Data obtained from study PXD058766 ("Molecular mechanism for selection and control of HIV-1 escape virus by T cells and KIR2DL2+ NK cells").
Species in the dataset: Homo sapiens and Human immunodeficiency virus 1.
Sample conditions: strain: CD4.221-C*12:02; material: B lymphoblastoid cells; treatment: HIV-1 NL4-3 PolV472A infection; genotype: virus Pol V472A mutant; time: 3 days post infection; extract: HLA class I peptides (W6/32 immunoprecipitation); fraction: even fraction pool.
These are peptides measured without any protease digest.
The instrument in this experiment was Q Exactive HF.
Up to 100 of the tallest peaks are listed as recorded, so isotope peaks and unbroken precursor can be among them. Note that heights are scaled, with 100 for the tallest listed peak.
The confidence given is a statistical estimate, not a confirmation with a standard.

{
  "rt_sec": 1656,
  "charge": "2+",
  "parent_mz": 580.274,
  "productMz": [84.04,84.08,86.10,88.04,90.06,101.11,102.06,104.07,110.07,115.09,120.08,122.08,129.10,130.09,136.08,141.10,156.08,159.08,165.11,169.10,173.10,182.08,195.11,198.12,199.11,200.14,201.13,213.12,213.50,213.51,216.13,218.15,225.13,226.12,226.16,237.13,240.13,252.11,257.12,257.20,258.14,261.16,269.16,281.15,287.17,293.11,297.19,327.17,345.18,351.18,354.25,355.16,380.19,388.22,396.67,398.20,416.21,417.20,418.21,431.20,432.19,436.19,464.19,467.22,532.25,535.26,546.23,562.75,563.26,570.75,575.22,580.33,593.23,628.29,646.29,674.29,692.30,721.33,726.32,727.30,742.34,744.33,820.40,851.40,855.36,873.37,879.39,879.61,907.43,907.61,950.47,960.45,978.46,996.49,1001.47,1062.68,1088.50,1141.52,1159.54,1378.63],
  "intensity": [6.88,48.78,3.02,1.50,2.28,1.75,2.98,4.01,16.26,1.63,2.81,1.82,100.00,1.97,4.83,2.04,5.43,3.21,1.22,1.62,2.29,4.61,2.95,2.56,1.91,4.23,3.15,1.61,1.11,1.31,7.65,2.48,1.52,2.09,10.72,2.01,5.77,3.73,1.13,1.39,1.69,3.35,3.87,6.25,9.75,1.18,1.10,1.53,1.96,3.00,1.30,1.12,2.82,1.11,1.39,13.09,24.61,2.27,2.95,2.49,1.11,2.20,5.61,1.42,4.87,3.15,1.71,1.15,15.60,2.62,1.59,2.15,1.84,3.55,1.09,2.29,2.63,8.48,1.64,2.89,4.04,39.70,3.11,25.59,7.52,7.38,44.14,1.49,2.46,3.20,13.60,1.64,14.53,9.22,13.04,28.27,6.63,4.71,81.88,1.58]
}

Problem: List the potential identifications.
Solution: ASKEPDNHVY - very high

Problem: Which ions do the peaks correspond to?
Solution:
* 1159.54 = precursor
* 84.08 = K-NH3 immonium
* 879.39 = b8
* 744.33 = y6
* 851.40 = a8
* 416.21 = b4
* 110.07 = H immonium
* 563.26 = int PDNHV
* 978.46 = b9
* 950.47 = a9
* 398.20 = b4-H2O
* 1001.47 = y8
* 287.17 = b3
* 855.36 = y7-H2O
* 873.37 = y7
* 84.04 = E-H2O immonium
* 1088.50 = y9
* 281.15 = y2
* 464.19 = int PDNH
* 532.25 = y4
* 136.08 = Y immonium
* 182.08 = y1
* 742.34 = b7
* 269.16 = b3-H2O
* 628.29 = b6
* 159.08 = b2
* 351.18 = int NHV
* 102.06 = E immonium
* 418.21 = y3
* 727.30 = y6-NH3
* 431.20 = b8-H2O++
* 345.18 = int SKE
* 101.11 = K immonium
* 726.32 = y6-H2O
* 960.45 = b9-H2O
* 327.17 = int SKE-H2O
* 88.04 = D immonium
* 388.22 = a4

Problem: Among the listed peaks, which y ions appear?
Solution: y1, y2, y3, y4, y6, y7, y8 and y9.

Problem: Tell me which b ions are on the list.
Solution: b2, b3, b4, b6, b7, b8 and b9.